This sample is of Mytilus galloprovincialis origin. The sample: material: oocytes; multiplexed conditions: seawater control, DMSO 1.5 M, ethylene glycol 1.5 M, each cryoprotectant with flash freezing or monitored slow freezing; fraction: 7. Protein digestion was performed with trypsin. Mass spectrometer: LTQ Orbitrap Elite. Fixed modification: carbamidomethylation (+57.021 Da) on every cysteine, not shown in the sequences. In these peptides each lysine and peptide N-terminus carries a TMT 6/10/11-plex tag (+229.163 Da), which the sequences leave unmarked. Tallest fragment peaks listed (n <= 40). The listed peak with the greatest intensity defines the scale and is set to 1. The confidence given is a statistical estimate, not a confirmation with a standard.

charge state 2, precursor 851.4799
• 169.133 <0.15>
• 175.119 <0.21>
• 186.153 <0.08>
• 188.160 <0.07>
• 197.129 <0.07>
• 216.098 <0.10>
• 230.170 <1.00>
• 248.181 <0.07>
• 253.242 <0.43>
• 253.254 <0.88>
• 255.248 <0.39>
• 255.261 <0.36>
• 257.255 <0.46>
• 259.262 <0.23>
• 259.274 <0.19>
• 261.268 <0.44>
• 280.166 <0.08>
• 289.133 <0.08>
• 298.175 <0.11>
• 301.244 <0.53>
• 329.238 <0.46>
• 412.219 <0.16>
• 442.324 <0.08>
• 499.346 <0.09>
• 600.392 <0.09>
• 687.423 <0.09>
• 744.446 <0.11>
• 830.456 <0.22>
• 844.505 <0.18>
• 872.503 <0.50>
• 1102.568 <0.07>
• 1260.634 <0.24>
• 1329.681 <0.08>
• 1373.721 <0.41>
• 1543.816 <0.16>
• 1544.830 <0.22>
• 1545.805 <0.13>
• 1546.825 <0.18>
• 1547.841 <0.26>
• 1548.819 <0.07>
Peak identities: 175.119 is y1 +R, 830.456 is y7, 1102.568 is y10 +SGQ, 1260.634 is y12 +GT, 1373.721 is y13 +L, 329.238 is b1 +V, 442.324 is b2 +L, 499.346 is b3 +G, 600.392 is b4 +T, 687.423 is b5 +S, 744.446 is b6 +G, 872.503 is b7 +Q, 289.133 is y2-NH3, 301.244 is a1, 844.505 is a7, 280.166 is internal-PVT-H2O, 298.175 is internal-PVT, 412.219 is internal-PVTN, 230.170 is whole tag
Best match: VLGTSGQPVTNIMR, probability 99%
Modified residues: only the fixed ones
Formula: C70[13C]4H129N20[15N]O22S
Monoisotopic mass: 1700.9446 Da
Share of listed intensity explained: 48%
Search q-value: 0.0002
From protein: DNA polymerase delta subunit 2 (MGAL_10B021294, A0A8B6C0H5)
Protein positions: 312-325
Observed mass: 1700.945 Da